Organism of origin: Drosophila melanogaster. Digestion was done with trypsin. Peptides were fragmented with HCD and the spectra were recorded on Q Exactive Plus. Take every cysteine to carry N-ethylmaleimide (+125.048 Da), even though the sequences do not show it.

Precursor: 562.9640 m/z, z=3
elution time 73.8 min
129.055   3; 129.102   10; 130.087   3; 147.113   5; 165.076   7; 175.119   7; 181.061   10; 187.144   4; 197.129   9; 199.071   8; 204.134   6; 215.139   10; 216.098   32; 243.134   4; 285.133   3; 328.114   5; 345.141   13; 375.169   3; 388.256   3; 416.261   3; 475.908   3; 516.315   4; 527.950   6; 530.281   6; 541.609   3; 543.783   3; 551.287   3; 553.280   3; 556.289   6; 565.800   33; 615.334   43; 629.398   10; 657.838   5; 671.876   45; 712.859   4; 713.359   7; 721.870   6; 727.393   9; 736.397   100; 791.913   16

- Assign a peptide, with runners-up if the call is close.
  SQELVAQRTEELQR, secure

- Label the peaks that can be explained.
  [(736.40, "y12 2+"), (671.88, "y11 2+"), (615.33, "y10 2+"), (565.80, "y9 2+"), (216.10, "b2"), (791.91, "y13-NH3 2+"), (345.14, "b3"), (215.14, "int. EL-CO"), (727.39, "y12-H2O 2+"), (199.07, "b2-NH3"), (175.12, "y1"), (530.28, "y8 2+"), (328.11, "b3-NH3"), (243.13, "int. EL"), (416.26, "y3")]